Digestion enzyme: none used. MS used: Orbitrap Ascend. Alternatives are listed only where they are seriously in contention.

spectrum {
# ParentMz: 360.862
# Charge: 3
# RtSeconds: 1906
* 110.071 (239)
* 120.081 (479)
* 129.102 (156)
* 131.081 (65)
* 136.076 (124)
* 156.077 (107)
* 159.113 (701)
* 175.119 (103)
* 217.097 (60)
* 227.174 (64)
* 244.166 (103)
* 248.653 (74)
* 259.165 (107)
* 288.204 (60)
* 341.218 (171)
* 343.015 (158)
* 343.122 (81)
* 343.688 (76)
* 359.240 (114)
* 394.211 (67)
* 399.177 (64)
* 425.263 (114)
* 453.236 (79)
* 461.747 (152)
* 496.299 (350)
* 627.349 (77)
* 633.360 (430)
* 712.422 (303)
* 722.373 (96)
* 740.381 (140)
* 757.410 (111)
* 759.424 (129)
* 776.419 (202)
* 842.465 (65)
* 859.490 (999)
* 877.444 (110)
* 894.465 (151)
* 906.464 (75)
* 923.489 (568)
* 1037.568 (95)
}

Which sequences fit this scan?
SVFNHAIRH, 99%

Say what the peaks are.
imm. H at 110.071; imm. F at 120.081; y1 at 156.077; a2 at 159.113; y4(2+) at 248.653; internal FNH at 399.177; y3 at 425.263; y4 at 496.299; y5 at 633.360; y7-NH3 at 877.444; y7 at 894.465

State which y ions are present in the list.
y1, y3, y4, y5 and y7.

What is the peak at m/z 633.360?
The signal at m/z 633.360 corresponds to y5, namely the last 5 residues (HAIRH), charge 1+.

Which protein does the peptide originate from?
Cytoplasmic FMR1-interacting protein 1 (CYFIP1, Q7L576), residues 470 to 478.